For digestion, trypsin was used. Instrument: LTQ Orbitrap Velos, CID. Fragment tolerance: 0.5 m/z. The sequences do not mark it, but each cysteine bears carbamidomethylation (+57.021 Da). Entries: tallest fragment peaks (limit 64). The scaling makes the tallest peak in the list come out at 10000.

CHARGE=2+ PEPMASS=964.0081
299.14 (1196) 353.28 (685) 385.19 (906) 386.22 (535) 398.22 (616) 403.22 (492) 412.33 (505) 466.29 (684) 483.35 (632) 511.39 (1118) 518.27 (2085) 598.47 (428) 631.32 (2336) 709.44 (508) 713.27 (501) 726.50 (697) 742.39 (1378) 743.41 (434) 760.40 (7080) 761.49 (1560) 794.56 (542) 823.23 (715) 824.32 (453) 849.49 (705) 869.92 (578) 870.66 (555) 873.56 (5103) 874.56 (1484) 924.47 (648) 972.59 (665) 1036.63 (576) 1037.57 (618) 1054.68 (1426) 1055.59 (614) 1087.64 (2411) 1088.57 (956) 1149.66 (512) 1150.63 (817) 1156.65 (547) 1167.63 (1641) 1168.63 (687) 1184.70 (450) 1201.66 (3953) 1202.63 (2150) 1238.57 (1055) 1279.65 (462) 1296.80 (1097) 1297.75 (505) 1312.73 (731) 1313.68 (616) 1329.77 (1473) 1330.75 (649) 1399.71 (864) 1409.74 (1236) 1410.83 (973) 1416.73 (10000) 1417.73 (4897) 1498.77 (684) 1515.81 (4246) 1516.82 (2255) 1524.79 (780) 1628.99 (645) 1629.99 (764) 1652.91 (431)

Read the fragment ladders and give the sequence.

Precursor m/z 964.0081 at 2+ works out to 1926.002 Da neutral mass.

y series, read from the C-terminus, beginning at water plus a proton (19.018):
y(n) 403.22: +384.20 = a gap, not read here
y(n) 518.27: +115.05 = D
y(n) 631.32: +113.05 = L/I
y(n) 760.40: +129.08 = E
y(n) 873.56: +113.16 = L/I
y(n) 972.59: +99.03 = V
y(n) 1087.64: +115.05 = D
y(n) 1201.66: +114.02 = N
y(n) 1329.77: +128.11 = K/Q
y(n) 1416.73: +86.96 = S
y(n) 1515.81: +99.08 = V
y(n) 1628.99: +113.18 = L/I
Spacing between the final y ion and MH+: 298.02 = a gap, not read here

b series, N-terminal end first, starting from the mass of a proton (1.007):
b(n) 299.14: +298.13 = a gap, not read here
b(n) 412.33: +113.19 = L/I
b(n) 511.39: +99.06 = V
b(n) 598.47: +87.08 = S
b(n) 726.50: +128.03 = K/Q
b(n) 1054.68: +328.18 = a gap, not read here
b(n) 1167.63: +112.95 = L/I
b(n) 1296.80: +129.17 = E
b(n) 1409.74: +112.94 = L/I
b(n) 1524.79: +115.05 = D
b(n) 1652.91: +128.12 = K/Q
Remainder from the last b ion to MH+ minus water: 256.09 = maybe K/Q + K/Q

So far the sequence reads <gap 298.13>LVS(K/Q)NDVLELD(K/Q)<gap 256.09>, with masses in place of the unread parts. Any L could be I.

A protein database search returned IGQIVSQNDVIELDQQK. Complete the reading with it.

298.13 = IGQ (calculated 298.164)
256.09 = QK (calculated 256.154)
The peptide's calculated mass is 1926.006 Da.

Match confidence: secure
Peak identities: 403.22 [y_3 +QQK]; 518.27 [y_4 +D]; 631.32 [y_5 +L]; 760.40 [y_6 +E]; 873.56 [y_7 +I]; 972.59 [y_8 +V]; 1087.64 [y_9 +D]; 1201.66 [y_10 +N]; 1329.77 [y_11 +Q]; 1416.73 [y_12 +S]; 1515.81 [y_13 +V]; 1628.99 [y_14 +I]; 299.14 [b_3 +IGQ]; 412.33 [b_4 +I]; 511.39 [b_5 +V]; 598.47 [b_6 +S]; 726.50 [b_7 +Q]; 1054.68 [b_10 +NDV]; 1167.63 [b_11 +I]; 1296.80 [b_12 +E]; 1409.74 [b_13 +L]; 1524.79 [b_14 +D]; 1652.91 [b_15 +Q]; 385.19 [y_3-H2O]; 742.39 [y_6-H2O]; 1184.70 [y_10-NH3]; 1312.73 [y_11-NH3]; 1399.71 [y_12-NH3]; 1498.77 [y_13-NH3]; 709.44 [b_7-NH3]; 1036.63 [b_10-H2O]; 1037.57 [b_10-NH3]; 1149.66 [b_11-H2O]; 1150.63 [b_11-NH3]; 1279.65 [b_12-NH3]; 483.35 [a_5]; 761.49 [y_6 M+1]; 874.56 [y_7 M+1]; 1055.59 [b_10 M+1]; 1088.57 [y_9 M+1]; 1168.63 [b_11 M+1]; 1202.63 [y_10 M+1]; 1297.75 [b_12 M+1]; 1313.68 [y_11-NH3 M+1]; 1330.75 [y_11 M+1]; 1410.83 [b_13 M+1]; 1417.73 [y_12 M+1]; 1516.82 [y_13 M+1]; 1629.99 [y_14 M+1]